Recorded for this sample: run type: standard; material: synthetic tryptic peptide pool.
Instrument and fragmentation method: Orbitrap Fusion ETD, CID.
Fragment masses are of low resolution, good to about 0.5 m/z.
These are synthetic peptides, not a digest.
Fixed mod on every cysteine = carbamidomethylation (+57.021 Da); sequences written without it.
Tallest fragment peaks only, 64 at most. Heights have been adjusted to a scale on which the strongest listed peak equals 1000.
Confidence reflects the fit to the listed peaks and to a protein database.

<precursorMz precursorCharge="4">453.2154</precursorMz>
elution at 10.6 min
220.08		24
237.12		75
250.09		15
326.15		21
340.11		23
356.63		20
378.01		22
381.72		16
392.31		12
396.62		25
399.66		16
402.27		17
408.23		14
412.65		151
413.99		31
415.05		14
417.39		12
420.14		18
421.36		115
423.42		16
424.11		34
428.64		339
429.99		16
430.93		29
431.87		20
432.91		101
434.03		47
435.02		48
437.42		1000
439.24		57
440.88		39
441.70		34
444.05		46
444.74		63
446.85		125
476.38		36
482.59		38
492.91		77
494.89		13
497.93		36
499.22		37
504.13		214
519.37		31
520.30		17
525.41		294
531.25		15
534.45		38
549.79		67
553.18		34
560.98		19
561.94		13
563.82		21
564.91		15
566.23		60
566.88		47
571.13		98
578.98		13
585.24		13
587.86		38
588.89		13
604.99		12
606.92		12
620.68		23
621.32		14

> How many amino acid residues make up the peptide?
A total of 15 residues.

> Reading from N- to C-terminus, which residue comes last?
R, that is, arginine.

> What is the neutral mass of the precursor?
1808.832 Da [(m/z − 1.00728) × 4].

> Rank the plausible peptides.
VHM(ox)GTHM(ox)WNNAPARR (98%)

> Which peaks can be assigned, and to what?
499.22 (y4) | 525.41 (y13(3+)) | 571.13 (y14(3+)) | 237.12 (b2)

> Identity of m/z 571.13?
The peak at m/z 571.13 is the ion y14(3+), which here means the last 14 residues (HMGTHMWNNAPARR), charge 3+.

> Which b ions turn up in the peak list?
b2.

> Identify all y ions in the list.
y4, y13 and y14.